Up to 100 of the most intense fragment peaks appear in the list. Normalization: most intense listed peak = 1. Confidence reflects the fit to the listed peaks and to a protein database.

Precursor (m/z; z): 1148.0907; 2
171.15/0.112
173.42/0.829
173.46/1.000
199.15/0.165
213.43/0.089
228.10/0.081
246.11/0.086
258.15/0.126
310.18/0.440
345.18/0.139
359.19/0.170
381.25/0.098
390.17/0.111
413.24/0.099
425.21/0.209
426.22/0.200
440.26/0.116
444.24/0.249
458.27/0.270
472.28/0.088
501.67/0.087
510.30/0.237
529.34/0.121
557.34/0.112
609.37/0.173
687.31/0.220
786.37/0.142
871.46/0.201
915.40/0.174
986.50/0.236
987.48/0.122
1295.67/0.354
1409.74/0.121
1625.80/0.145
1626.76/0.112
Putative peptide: VVTSGIITDNPGLLEVFDN[+0.9840]YK [0.90]
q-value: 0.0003
From protein: 2-hydroxyglutaryl-CoA dehydratase D-component (hgdB, D5RC19)
Position in protein: 235-255
Peak labels: 310.18 -> y2 | 425.21 -> y3 | 687.31 -> y5 | 786.37 -> y6 | 915.40 -> y7 | 1295.67 -> y11 | 1625.80 -> y14 | 199.15 -> b2 | 444.24 -> b5 | 557.34 -> b6 | 171.15 -> a2 | 529.34 -> a6 | 228.10 -> int(TSG-H2O) | 246.11 -> int(TSG) | 258.15 -> int(SGI) | 345.18 -> int(VTSG) | 359.19 -> int(TSGI) | 381.25 -> int(PGLL) | 510.30 -> int(PGLLE)

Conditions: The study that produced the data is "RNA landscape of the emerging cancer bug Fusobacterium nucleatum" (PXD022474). The sample was prepared from Fusobacterium nucleatum subsp. nucleatum ATCC 23726. Conditions of this sample: strain: ATCC 23726. Proteins were digested with trypsin. The instrument in this experiment was Orbitrap Fusion; ions were fragmented by HCD.